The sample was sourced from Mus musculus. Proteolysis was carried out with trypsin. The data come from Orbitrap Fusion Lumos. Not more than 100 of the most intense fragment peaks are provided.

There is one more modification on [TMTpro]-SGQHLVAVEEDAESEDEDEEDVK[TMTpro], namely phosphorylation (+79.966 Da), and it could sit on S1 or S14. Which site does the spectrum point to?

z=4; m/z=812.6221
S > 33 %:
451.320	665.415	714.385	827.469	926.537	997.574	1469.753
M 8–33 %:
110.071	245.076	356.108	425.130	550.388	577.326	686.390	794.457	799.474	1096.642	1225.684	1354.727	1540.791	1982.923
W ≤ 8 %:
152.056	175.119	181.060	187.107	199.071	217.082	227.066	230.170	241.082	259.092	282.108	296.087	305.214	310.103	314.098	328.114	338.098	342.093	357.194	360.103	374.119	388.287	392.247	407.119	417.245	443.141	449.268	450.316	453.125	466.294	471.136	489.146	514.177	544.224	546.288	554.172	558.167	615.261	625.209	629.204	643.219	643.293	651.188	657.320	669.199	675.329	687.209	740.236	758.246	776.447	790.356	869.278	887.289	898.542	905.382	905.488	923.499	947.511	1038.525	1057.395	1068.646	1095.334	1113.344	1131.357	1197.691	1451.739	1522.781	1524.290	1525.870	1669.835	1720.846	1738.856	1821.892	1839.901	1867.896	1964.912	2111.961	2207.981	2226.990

S14 accounts for b4+ at 714.385, b5+ at 827.469 and b7+ at 997.574, which S1 cannot do. The modification lies on S14, hence [TMTpro]-SGQHLVAVEEDAES[Phospho]EDEDEEDVK[TMTpro].

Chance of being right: 99%
Fragment assignments:
451.320,y1+
714.385,b4+
997.574,b7+
827.469,b5+
926.537,b6+
1469.753,b11+
665.415,y3+
550.388,y2+
1096.642,b8+
577.326,b3+
1225.684,b9+
1540.791,b12+
794.457,y4+
245.076,int(ED)
1982.923,b16-H3PO4+
686.390,a4+
1354.727,b10+
799.474,a5+
110.071,imm H
356.108,int(EED-H2O)
374.119,int(EED)
898.542,a6+
1068.646,a8+
241.082,int(EE-H2O)
217.082,int(ED-CO)
1867.896,b15-H3PO4+
1669.835,b13+
1038.525,y6+
2226.990,b18-H3PO4+
227.066,int(ED-H2O)
923.499,y5+
1738.856,b14-H3PO4+
2111.961,b17-H3PO4+
305.214,tag ion
776.447,y4-H2O+
360.103,int(DED)
259.092,int(EE)
489.146,int(EDED)
1522.781,b12-H2O+
905.488,y5-H2O+
392.247,b1+
1451.739,b11-H2O+
449.268,b2+
342.093,int(DED-H2O)
1197.691,a9+